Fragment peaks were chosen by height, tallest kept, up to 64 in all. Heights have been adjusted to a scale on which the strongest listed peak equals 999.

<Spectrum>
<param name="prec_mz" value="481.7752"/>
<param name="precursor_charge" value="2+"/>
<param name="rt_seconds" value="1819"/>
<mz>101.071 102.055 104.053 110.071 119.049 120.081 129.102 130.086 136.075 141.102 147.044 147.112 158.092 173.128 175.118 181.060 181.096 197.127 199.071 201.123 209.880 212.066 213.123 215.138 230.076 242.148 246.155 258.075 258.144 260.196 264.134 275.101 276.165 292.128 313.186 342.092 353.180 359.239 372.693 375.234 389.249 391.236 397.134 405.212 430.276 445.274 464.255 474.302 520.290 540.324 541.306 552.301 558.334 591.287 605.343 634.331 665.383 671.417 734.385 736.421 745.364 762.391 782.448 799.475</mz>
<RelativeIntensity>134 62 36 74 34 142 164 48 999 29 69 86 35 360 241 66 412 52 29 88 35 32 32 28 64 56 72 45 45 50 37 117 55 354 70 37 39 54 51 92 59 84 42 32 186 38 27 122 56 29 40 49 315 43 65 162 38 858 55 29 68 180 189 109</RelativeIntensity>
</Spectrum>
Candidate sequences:
  YQLQAIAR - confident
Formula: C43H71N13O12 | Theoretical neutral mass: 961.5345 Da | Share of listed intensity explained: 53% | Backbone bonds with an ion: 7 of 7 | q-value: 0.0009
Peak assignments:
ion	m/z
y1	175.12
y2	246.16
y3	359.24
y4	430.28
y5	558.33
y6	671.42
y7	799.48
b2	292.13
b3	405.21
y1-NH3	158.09
y5-NH3	541.31
y7-NH3	782.45
b2-NH3	275.10
a2	264.13
internal QL	242.15
internal LQA	313.19
imm Q	101.07
imm Y	136.08

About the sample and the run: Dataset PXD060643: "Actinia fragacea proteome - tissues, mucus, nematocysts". Species: Actinia fragacea. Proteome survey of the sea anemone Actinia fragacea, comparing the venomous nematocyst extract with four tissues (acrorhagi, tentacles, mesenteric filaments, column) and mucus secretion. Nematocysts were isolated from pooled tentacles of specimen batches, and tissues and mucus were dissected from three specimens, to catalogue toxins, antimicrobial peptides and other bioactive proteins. Experimental condition: extract: SDT buffer protein extract, trypsin digest. Digest: trypsin. Note that the instrument was Q Exactive HF.